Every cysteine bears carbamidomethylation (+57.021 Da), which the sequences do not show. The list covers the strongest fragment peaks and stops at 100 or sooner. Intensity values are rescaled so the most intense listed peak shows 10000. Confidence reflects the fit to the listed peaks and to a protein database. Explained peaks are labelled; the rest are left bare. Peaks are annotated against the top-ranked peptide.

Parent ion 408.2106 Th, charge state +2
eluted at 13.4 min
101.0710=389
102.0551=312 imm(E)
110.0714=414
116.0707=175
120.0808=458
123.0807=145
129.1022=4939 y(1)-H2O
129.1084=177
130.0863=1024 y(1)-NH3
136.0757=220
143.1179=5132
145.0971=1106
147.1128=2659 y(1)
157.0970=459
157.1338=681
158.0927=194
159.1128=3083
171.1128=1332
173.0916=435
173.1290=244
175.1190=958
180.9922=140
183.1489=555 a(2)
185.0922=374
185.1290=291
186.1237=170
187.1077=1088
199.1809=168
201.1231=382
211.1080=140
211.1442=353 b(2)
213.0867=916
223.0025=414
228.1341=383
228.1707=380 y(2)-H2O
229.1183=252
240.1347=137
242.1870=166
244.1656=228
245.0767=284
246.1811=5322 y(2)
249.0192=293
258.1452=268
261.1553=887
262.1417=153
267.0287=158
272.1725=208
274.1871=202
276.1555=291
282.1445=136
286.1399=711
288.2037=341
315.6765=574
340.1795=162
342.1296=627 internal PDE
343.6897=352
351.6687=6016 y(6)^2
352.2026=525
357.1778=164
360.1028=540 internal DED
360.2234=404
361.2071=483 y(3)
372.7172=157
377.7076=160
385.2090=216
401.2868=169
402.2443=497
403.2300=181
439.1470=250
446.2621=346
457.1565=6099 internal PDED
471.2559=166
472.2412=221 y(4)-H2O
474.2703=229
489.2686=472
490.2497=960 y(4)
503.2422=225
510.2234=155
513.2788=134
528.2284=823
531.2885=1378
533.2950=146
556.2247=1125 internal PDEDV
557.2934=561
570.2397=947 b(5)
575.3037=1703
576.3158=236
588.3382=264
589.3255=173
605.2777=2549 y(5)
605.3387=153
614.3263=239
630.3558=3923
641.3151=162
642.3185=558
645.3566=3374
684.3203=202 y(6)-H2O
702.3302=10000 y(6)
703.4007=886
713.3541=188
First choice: IPDEDVK 50%; alternatively LPDEDVK 50%
The I/L forms fit the peaks equally well.
Measured neutral mass: 814.407 Da

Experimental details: Digestion enzyme: trypsin. The instrument in this experiment was Orbitrap Exploris 480; ions were fragmented by HCD.